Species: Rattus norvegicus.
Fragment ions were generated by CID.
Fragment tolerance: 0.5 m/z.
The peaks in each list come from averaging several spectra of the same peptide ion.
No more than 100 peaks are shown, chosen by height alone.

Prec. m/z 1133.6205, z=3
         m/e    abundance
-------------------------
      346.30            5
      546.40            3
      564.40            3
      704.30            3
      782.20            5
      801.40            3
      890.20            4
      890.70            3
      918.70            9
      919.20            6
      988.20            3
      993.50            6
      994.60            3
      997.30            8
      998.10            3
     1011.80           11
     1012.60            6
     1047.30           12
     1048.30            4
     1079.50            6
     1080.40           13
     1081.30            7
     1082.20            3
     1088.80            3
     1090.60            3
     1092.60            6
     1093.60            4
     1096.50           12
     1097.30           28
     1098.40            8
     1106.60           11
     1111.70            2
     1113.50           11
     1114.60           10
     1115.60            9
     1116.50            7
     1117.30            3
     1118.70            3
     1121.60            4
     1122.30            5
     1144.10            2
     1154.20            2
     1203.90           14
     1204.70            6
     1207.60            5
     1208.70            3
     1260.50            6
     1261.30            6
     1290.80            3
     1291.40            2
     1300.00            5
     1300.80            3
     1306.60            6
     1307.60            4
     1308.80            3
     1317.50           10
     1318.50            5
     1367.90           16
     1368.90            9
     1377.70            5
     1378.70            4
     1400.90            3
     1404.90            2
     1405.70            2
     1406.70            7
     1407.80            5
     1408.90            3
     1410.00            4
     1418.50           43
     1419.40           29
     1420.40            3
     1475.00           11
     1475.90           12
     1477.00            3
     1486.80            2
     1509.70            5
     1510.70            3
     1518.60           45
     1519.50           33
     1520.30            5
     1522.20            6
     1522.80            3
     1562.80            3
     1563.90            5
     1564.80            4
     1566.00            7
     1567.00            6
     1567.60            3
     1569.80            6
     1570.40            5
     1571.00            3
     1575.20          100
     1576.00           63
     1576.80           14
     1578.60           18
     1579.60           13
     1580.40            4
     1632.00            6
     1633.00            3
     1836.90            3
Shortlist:
1. HLLSITTNLVDVAWGSERPPVPSQPIYALPK 0.99
Mods: none | Chemical formula: C157H248N40O44 | Monoisotopic mass: 3397.8398 Da | Intensity explained: 48% | Bonds covered: 19 of 30 | Organism: Rattus norvegicus | Order not fixed by the main ion series: H1-L2, N8-L9, S16-E17, P19-V21, P22-Q24, P25-I26, Y27-L29, P30-K31
Peak labels:
ion	m/z
b3-H2O	346.30
b5-H2O	546.40
b5	564.40
y7	801.40
y16 2+	890.20
y17 2+	918.70
b9	993.50
b9 M+1	994.60
y18 2+	1011.80
y19 2+	1047.30
b10	1092.60
b10 M+1	1093.60
y20 2+ or y10-NH3	1096.50
y10	1113.50
y10 M+1	1114.60
y21 2+	1154.20
y22 2+	1203.90
b11	1207.60
b11 M+1	1208.70
b12	1306.60
b12 M+1	1307.60
y24 2+	1317.50
y25 2+	1367.90
b13	1377.70
b13 M+1	1378.70
b26 2+	1404.90
y13	1406.70
y13 M+1	1407.80
y26 2+	1418.50
y27 2+	1475.00
y28 2+	1518.60
y14	1562.80
b14	1563.90
b14 M+1	1564.80
y29 2+	1575.20
b29 2+	1578.60
b17	1836.90